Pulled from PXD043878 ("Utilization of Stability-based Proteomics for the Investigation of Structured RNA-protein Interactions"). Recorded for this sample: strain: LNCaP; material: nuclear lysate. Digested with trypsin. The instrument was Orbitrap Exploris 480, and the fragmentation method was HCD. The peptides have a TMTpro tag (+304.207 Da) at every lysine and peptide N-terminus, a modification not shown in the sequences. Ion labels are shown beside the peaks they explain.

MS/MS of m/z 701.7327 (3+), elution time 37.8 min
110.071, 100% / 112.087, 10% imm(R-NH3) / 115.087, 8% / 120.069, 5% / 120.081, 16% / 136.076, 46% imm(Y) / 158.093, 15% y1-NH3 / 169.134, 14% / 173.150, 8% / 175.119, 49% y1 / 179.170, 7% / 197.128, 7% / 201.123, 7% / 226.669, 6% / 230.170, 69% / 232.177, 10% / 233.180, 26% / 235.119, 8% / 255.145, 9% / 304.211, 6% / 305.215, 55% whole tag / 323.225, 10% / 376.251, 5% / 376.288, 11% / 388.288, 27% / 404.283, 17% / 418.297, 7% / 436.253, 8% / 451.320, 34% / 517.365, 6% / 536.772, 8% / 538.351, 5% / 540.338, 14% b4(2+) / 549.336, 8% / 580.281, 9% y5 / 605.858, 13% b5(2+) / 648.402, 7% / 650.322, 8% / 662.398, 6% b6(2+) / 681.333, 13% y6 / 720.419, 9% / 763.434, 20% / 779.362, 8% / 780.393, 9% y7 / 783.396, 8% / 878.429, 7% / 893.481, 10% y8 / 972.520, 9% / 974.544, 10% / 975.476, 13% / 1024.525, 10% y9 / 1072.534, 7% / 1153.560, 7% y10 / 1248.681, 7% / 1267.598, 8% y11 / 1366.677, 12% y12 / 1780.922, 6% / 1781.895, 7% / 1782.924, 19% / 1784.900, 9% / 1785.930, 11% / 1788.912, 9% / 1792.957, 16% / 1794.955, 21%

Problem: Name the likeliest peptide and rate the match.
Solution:
1. KVNEMIVTGQYGR (99%)

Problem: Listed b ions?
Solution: b4, b5 and b6.

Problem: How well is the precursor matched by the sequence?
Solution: A theoretical m/z of 701.7341 puts the error at -1.9 ppm.

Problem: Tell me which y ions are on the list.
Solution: y1, y5, y6, y7, y8, y9, y10, y11 and y12.

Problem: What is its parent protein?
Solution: Large ribosomal subunit protein bL21m (MRPL21, Q7Z2W9), residues 82 to 94.